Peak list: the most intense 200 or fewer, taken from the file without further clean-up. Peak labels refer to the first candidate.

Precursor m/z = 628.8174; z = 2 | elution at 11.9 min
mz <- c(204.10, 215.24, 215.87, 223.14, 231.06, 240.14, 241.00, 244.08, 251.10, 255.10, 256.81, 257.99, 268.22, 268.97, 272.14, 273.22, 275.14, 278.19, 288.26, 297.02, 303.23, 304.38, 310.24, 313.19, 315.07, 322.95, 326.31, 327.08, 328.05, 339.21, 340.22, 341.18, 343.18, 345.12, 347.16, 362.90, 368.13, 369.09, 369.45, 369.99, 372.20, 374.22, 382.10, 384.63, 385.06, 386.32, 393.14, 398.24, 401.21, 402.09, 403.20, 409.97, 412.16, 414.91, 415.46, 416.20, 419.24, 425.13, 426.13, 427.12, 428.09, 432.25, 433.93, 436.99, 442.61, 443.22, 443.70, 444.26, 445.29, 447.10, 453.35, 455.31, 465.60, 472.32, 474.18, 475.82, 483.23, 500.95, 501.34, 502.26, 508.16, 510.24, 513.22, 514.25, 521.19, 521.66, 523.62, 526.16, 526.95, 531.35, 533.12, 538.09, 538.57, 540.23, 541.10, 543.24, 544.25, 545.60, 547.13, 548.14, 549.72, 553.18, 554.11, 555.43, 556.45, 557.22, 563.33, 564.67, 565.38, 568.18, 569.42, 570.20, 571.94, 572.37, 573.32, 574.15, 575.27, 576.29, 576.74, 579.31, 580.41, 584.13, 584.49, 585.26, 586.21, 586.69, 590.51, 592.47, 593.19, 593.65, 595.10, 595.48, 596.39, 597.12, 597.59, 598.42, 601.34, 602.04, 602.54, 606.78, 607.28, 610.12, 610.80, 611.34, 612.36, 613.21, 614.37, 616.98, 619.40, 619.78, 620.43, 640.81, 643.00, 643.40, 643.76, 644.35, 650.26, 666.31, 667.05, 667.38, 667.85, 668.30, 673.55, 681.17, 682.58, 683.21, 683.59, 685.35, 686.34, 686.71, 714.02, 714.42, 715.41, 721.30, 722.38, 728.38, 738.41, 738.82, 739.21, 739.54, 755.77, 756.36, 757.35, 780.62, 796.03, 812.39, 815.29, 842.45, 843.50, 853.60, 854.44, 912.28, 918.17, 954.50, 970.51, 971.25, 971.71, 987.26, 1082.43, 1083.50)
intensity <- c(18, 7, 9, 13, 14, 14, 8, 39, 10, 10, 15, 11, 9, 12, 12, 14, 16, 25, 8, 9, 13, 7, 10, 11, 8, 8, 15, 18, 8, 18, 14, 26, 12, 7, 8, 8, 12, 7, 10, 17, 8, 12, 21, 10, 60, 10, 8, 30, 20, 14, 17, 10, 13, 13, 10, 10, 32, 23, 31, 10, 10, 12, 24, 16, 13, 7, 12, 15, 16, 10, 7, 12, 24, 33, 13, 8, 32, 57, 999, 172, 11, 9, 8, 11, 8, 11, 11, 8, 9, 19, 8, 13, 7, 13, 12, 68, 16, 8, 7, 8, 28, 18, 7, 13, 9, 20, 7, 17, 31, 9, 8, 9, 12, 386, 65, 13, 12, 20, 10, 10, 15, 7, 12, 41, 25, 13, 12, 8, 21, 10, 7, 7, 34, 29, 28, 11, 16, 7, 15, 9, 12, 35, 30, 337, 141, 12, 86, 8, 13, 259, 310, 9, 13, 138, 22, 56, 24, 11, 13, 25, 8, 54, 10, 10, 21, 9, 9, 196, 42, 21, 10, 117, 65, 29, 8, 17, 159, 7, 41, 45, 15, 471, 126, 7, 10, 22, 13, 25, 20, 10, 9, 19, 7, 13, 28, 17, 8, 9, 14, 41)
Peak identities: 501.34 (y(4)); 572.37 (y(5)); 643.40 (y(6)); 714.42 (y(7)); 842.45 (y(8)); 970.51 (y(9)); 543.24 (b(5)); 614.37 (b(6)); 685.35 (b(7)); 756.36 (b(8)); 483.23 (y(4)-18); 398.24 (b(4)-17); 596.39 (b(6)-18); 667.38 (b(7)-18); 668.30 (b(7)-17); 738.41 (b(8)-18); 619.78 (parent-18^2); 502.26 (y(4) isotope); 544.25 (b(5) isotope); 573.32 (y(5) isotope); 686.34 (b(7) isotope); 715.41 (y(7) isotope); 757.35 (b(8) isotope)
Leading candidate: GTQQQAAAPTQR
Confidence: 99%
Share of listed intensity explained: 52%
Cleavages seen: 6 of 11
Protein: Uncharacterized protein (AB1Y20_020897, A0AB34JVZ4)
Protein positions: 1799-1810
Organism: Prymnesium parvum
Residues the ladder does not order: G1-Q3, P9-R12

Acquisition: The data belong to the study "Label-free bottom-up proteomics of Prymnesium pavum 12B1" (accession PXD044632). The sample was taken from Prymnesium parvum. Conditions of this sample: strain: 12B1; material: lyophilized cell pellet; extract: tryptic peptides (urea/SDS lysate). The protease used was trypsin. The instrument in this experiment was Orbitrap Fusion; ions were fragmented by CID. Fragment masses are of low resolution, good to about 0.5 m/z.